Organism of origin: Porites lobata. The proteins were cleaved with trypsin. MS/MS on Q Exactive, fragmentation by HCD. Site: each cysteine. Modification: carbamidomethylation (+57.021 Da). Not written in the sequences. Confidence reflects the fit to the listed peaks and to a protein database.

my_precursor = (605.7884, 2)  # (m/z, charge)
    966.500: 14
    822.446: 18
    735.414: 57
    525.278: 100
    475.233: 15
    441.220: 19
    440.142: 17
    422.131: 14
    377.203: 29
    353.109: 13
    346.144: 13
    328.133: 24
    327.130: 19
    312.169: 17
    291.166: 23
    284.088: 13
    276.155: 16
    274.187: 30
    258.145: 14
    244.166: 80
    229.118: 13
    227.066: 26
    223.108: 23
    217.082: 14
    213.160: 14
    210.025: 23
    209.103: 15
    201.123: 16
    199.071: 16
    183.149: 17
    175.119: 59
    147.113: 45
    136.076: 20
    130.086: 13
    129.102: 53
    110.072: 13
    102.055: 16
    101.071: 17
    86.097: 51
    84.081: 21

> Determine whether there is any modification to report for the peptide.
The answer is no.

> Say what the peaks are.
y5 (525.28); y7 (735.41); y1-H2O (129.10); imm(L/I) (86.10); y1 (147.11); b2-H2O (227.07); y3 (291.17); imm(K-NH3) (84.08); y8 (822.45); a1 (102.06); a2 (217.08); y10 (966.50); y1-NH3 (130.09); b3-H2O (284.09); imm(H) (110.07)

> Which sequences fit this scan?
EDGSSPIPHGSK
Match probability: 0.99

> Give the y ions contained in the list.
y1, y3, y5, y7, y8 and y10.

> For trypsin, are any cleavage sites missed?
None present.

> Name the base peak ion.
m/z 525.278 is due to y5, that is, the last 5 residues (PHGSK), charge 1+.

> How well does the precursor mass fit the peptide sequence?
Calculated m/z 605.7886 implies an error of -0.3 ppm.